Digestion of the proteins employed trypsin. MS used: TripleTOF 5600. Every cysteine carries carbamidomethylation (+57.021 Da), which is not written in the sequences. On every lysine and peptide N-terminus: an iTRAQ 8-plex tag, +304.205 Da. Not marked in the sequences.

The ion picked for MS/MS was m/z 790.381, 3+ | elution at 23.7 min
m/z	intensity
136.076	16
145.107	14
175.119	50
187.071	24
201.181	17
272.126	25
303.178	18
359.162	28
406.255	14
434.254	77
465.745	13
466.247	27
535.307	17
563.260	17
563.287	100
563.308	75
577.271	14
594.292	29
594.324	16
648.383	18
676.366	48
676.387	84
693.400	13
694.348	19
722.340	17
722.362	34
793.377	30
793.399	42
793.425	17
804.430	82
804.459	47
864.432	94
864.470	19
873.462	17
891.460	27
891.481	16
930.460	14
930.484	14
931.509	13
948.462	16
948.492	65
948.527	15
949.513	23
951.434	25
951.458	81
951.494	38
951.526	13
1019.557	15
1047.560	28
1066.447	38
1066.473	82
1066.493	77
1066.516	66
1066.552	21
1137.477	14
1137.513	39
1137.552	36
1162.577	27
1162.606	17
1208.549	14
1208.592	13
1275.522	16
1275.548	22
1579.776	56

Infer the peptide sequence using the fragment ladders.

Precursor m/z 790.381 at 3+ works out to 2368.121 Da neutral mass.

In the y series, reading runs from the C-terminus and begins at water plus a proton (19.018):
y1 175.119: +156.101 = R
y2 303.178: +128.059 = Q
y3 466.247: +163.069 = Y
y4 594.292: +128.045 = Q
y5 722.362: +128.070 = Q
y6 793.399: +71.037 = A
y7 864.432: +71.033 = A
y8 951.458: +87.026 = S
From the end of the y ladder to the whole peptide (MH+): 1417.67 = an unassigned stretch

Beginning at a proton (1.007), read the b ions from the N-terminus:
b1 434.254: +433.247 = E with the terminal +304.21
b2 563.308: +129.054 = E
b3 676.387: +113.079 = L/I
b4 804.430: +128.043 = Q
b5 891.481: +87.051 = S
b6 948.492: +57.011 = G
b7 1047.560: +99.068 = V
b8 1162.577: +115.017 = D

Between the cleavages of b 1162.577 and y 951.458, by the precursor mass: 256.10 = perhaps Q + Q

These singly charged ions give only part of the sequence: EELQSGVD[256.10 Da]SAAQQYQR. Read L as L or I.

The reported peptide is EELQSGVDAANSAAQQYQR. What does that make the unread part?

AAN weighs 256.117, for the gap of 256.10.
Calculated mass 2368.156 Da; observed 2368.121 Da.

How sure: 90%
Labelled peaks:
immonium Y 136.076
y1 175.119
int(DA) 187.071
int(GVD) 272.126
y2 303.178
a1 406.255
b1 434.254
y3 466.247
a2 535.307
b2 563.308
y4-NH3 577.271
y4 594.292
a3 648.383
b3 676.387
y5 722.362
y6 793.399
b4 804.430
y7 864.432
b5-H2O 873.462
b5 891.481
b6-H2O 930.484
b6 948.492
y8 951.458
b7 1047.560
b8 1162.577